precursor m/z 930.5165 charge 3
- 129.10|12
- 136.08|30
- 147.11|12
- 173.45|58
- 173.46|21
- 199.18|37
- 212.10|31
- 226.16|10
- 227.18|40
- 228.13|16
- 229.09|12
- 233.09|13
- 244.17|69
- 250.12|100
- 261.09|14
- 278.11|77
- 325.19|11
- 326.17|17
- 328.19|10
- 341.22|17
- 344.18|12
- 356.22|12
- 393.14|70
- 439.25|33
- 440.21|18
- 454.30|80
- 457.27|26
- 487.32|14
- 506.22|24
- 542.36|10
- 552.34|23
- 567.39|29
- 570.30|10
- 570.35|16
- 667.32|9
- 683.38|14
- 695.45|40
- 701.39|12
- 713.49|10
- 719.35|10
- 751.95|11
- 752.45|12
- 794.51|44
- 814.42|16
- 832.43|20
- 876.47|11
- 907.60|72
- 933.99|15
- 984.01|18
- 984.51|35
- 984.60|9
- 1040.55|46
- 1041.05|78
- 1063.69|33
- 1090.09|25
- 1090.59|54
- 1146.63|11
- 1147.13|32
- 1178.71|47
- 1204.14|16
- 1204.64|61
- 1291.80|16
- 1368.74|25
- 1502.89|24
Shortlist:
1. ILETIMMINNNPNIDGVLVQLPLPK (confidence 0.99)
Theoretical neutral mass: 2788.5231 Da | Mass error: +1.6 ppm | Intensity explained: 50% | Protein match: Bifunctional protein FolD (folD, A0AA86E200) | Protein positions: 76-100 | Organism: Sulfurospirillum multivorans | Precursor neutral mass: 2788.528 Da
Explained peaks: 454.30: y4; 907.60: y8; 244.17: y2; 1178.71: y11; 794.51: y7; 695.45: y6; 227.18: b2; 199.18: a2; 439.25: b4-H2O; 1063.69: y10; 212.10: NP internal; 567.39: y5; 457.27: b4; 1502.89: y14; 552.34: b5-H2O; 832.43: b7; 440.21: PNID internal; 326.17: LET-H2O internal; 341.22: LVQ internal; 570.35: b5; 1291.80: y12; 228.13: IN internal; 814.42: b7-H2O; 683.38: b6-H2O; 701.39: b6; 344.18: LET internal; 752.45: y14^2+ isotope; 129.10: y1-H2O; 229.09: NN internal; 356.22: b3; 147.11: y1; 751.95: y14^2+; 325.19: PNI internal; 542.36: a5; 226.16: y2-H2O

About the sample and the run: Species listed for the study: Sulfurospirillum multivorans and Sulfurospirillum cavolei NBRC 109482. Digestion: trypsin. Acquisition details: instrument Orbitrap Fusion, fragmentation HCD.